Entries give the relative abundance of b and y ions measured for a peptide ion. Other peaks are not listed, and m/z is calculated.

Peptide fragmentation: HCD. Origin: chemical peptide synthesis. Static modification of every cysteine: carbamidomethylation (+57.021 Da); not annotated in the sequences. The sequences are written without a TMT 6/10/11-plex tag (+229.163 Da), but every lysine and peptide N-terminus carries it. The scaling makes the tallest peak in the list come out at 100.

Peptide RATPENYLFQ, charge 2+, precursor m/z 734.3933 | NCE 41
449.751 [100.0](b6(2+)) 898.494 [95.0](b6) 147.076 [54.0](y1) 392.729 [36.0](b5(2+)) 784.451 [36.0](b5) 531.282 [26.0](b7(2+)) 1061.558 [22.0](b7) 294.145 [20.0](y2) 386.271 [10.0](b1) 558.356 [9.0](b3)
587.825 [5.0](b8(2+)) 1174.642 [4.0](b8) 457.308 [3.0](b2)

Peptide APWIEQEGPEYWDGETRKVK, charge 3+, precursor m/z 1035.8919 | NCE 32
638.411 [100.0](y7(2+)) 301.207 [62.0](b1) 1012.054 [29.0](y13(2+)) 545.379 [16.0](y5(2+)) 376.276 [15.0](y1) 1403.234 [15.0](y19(2+)) 697.423 [12.0](b4) 826.466 [10.0](b5) 1083.567 [10.0](b7) 584.339 [9.0](b3)
1140.589 [9.0](b8) 1205.126 [9.0](y16(2+)) 870.496 [8.0](y10(2+)) 1275.815 [7.0](y7) 983.544 [6.0](y12(2+)) 1076.576 [6.0](y14(2+)) 954.525 [5.0](b6) 1261.668 [4.0](y17(2+)) 475.344 [3.0](y2) 695.925 [3.0](y8(2+))
788.964 [3.0](y9(2+)) 832.602 [3.0](y3) 398.260 [2.0](b2) 1354.708 [2.0](y18(2+)) 494.855 [1.0](y4(2+))

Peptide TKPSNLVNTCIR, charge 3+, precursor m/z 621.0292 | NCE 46
493.805 [100.0](b5(2+)) 175.119 [66.0](y1) 550.347 [48.0](b6(2+)) 1173.604 [35.0](y10) 663.324 [27.0](y5) 331.218 [22.0](b1) 344.742 [18.0](b2(2+)) 762.393 [18.0](y6) 656.903 [17.0](b8(2+)) 549.281 [13.0](y4)
599.882 [13.0](b7(2+)) 436.784 [12.0](b4(2+)) 448.234 [10.0](y3) 986.604 [10.0](b5) 288.203 [9.0](y2) 875.477 [8.0](y7) 1076.552 [8.0](y9) 688.476 [7.0](b2) 989.520 [4.0](y8) 765.935 [2.0](y11(2+))
843.984 [2.0](b11(2+)) 1099.688 [2.0](b6)

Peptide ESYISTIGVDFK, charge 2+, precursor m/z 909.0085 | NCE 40
523.344 [100.0](y2) 446.245 [82.0](b2) 609.308 [75.0](b3) 359.213 [67.0](b1) 376.276 [42.0](y1) 722.392 [40.0](b4) 794.461 [28.0](y5) 809.424 [24.0](b5) 638.371 [23.0](y3) 910.472 [18.0](b6)
1095.625 [10.0](y8) 907.545 [9.0](y6) 1080.578 [8.0](b8) 737.440 [5.0](y4) 1008.593 [4.0](y7) 1023.556 [4.0](b7) 1294.673 [3.0](b10)

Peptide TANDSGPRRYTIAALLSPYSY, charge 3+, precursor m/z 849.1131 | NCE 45
631.325 [100.0](b4) 182.081 [41.0](y1) 269.113 [35.0](y2) 331.218 [22.0](b1) 516.298 [18.0](b3) 816.936 [18.0](b13(2+)) 852.455 [16.0](b14(2+)) 402.255 [14.0](b2) 775.378 [9.0](b6) 759.404 [8.0](y13(2+))
718.357 [7.0](b5) 781.418 [7.0](b12(2+)) 908.997 [7.0](b15(2+)) 529.229 [6.0](y4) 432.177 [4.0](y3) 514.770 [4.0](b8(2+)) 592.820 [3.0](b9(2+)) 724.876 [3.0](b11(2+)) 885.981 [3.0](y15(2+)) 914.491 [2.0](y16(2+))
1057.581 [2.0](b18(2+)) 872.431 [1.0](b7) 958.007 [1.0](y17(2+))

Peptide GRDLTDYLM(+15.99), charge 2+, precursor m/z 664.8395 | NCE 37
444.243 [100.0](b6(2+)) 525.775 [21.0](b7(2+)) 887.478 [19.0](b6) 582.317 [13.0](b8(2+)) 166.053 [9.0](y1) 1050.542 [7.0](b7) 279.137 [3.0](y2) 558.320 [3.0](b3) 386.729 [2.0](b5(2+))

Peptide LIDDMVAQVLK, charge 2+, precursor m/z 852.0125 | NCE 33
686.392 [100.0](b4) 376.276 [87.0](y1) 817.433 [75.0](b5) 489.360 [61.0](y2) 571.365 [61.0](b3) 787.524 [61.0](y5) 343.254 [60.0](b1) 987.538 [33.0](b7) 1247.687 [33.0](y9) 1017.633 [32.0](y7)
1214.665 [32.0](b9) 916.501 [31.0](b6) 588.428 [26.0](y3) 1132.660 [26.0](y8) 886.592 [24.0](y6) 1327.749 [24.0](b10) 456.338 [18.0](b2)

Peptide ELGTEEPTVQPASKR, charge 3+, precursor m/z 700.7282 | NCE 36
888.451 [100.0](b6) 787.499 [73.0](y5) 606.867 [70.0](y9(2+)) 759.409 [48.0](b5) 359.213 [46.0](b1) 394.253 [25.0](y5(2+)) 871.486 [25.0](y14(2+)) 1212.726 [25.0](y9) 915.557 [23.0](y6) 175.119 [21.0](y1)
814.944 [21.0](y13(2+)) 1086.552 [21.0](b8) 472.297 [19.0](b2) 630.366 [19.0](b4) 963.533 [17.0](b14(2+)) 671.388 [16.0](y10(2+)) 458.282 [12.0](y6(2+)) 529.318 [12.0](b3) 1185.620 [11.0](b9) 1014.626 [9.0](y7)
507.816 [8.0](y7(2+)) 1313.679 [8.0](b10) 735.909 [6.0](y11(2+)) 786.433 [6.0](y12(2+)) 1115.673 [6.0](y8) 690.446 [5.0](y4) 619.409 [4.0](y3) 1341.769 [4.0](y10) 558.340 [3.0](y8(2+)) 985.504 [3.0](b7)
1470.811 [3.0](y11) 532.377 [2.0](y2) 266.692 [1.0](y2(2+)) 310.208 [1.0](y3(2+)) 1628.880 [1.0](y13)

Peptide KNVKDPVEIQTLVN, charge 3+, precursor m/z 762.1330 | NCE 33
636.916 [100.0](b5(2+)) 799.498 [35.2](b8(2+)) 970.593 [33.4](b11(2+)) 920.069 [29.6](b10(2+)) 133.061 [25.9](y1) 232.129 [25.9](y2) 856.040 [24.1](b9(2+)) 734.976 [11.1](b7(2+)) 1027.135 [11.1](b12(2+)) 579.402 [5.6](b4(2+))
587.428 [3.7](b1) 1272.824 [1.9](b5)

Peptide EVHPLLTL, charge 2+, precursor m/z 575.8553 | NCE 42
595.340 [100.0](b3) 458.281 [54.0](b2) 359.213 [25.0](b1) 346.700 [19.0](b4(2+)) 403.242 [10.0](b5(2+)) 233.150 [6.0](y2) 132.102 [2.0](y1) 459.784 [1.0](b6(2+)) 692.393 [1.0](b4) 805.477 [1.0](b5)

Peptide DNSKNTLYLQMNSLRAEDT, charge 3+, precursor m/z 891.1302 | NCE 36
616.356 [100.0](b7(2+)) 697.888 [98.0](b8(2+)) 559.814 [82.0](b6(2+)) 754.430 [40.0](b9(2+)) 345.197 [35.0](b1) 818.459 [35.0](b10(2+)) 509.290 [33.0](b5(2+)) 1164.531 [20.0](y10) 1036.473 [18.0](y9) 1277.615 [16.0](y11)
905.432 [14.0](y8) 452.269 [13.0](b4(2+)) 1440.679 [13.0](y12) 459.240 [12.0](b2) 791.389 [9.0](y7) 591.273 [7.0](y5) 883.979 [6.0](b11(2+)) 235.092 [5.0](y2) 941.001 [5.0](b12(2+)) 984.517 [5.0](b13(2+))
120.066 [4.0](y1) 704.357 [4.0](y6) 1164.097 [4.0](y18(2+)) 1553.763 [4.0](y13) 903.530 [3.0](b4) 1017.573 [3.0](b5) 1118.621 [3.0](b6) 1231.705 [3.0](b7) 1394.768 [3.0](b8) 1041.059 [2.0](b14(2+))
1107.075 [2.0](y17(2+)) 1654.811 [2.0](y14)

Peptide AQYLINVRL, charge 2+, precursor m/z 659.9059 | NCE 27
594.359 [100.0](b8(2+)) 301.207 [46.0](b1) 429.266 [26.0](b2) 705.413 [21.0](b4) 592.329 [17.0](b3) 818.497 [16.0](b5) 1018.604 [13.0](y8) 501.314 [11.0](y4) 614.398 [10.0](y5) 932.540 [10.0](b6)
288.203 [8.0](y2) 387.271 [6.0](y3) 727.482 [6.0](y6) 1031.609 [6.0](b7) 132.102 [2.0](y1)